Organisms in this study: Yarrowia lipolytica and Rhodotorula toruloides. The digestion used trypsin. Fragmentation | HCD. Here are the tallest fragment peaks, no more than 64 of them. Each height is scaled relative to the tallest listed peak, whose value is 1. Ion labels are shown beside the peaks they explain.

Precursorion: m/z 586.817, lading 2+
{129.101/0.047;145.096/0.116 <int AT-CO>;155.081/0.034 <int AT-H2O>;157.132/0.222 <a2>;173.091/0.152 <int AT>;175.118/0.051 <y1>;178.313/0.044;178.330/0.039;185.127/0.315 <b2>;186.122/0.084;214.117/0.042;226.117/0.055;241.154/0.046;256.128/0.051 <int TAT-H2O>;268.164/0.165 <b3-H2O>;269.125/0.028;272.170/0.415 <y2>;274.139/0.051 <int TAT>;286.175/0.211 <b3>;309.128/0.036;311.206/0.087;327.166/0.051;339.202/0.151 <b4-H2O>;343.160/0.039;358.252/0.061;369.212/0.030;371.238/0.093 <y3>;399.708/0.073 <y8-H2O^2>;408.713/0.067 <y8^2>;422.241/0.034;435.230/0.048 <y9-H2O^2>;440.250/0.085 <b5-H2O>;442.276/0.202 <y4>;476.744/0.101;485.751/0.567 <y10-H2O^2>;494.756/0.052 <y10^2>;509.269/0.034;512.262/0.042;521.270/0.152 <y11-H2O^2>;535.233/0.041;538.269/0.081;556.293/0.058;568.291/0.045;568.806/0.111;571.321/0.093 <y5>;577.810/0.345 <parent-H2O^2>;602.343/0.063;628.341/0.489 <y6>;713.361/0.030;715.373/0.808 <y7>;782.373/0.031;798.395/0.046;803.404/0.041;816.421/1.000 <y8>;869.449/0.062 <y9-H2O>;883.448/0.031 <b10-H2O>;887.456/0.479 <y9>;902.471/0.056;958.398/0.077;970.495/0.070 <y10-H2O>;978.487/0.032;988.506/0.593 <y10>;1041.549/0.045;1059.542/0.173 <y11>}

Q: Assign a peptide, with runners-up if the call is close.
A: LATATSGEAVPR
Certainty: 99%

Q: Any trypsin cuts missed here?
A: The peptide contains none.

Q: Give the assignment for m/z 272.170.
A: Assignment for m/z 272.170: y2, i.e. the last 2 residues (PR), charge 1+.

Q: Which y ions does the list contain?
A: y1, y2, y3, y4, y5, y6, y7, y8, y9, y10 and y11.

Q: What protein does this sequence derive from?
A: MYST-type HAT domain-containing protein (FGENESH: predicted gene_14.65, A0A0K3CLX1, Rhodotorula toruloides), residues 330 to 341.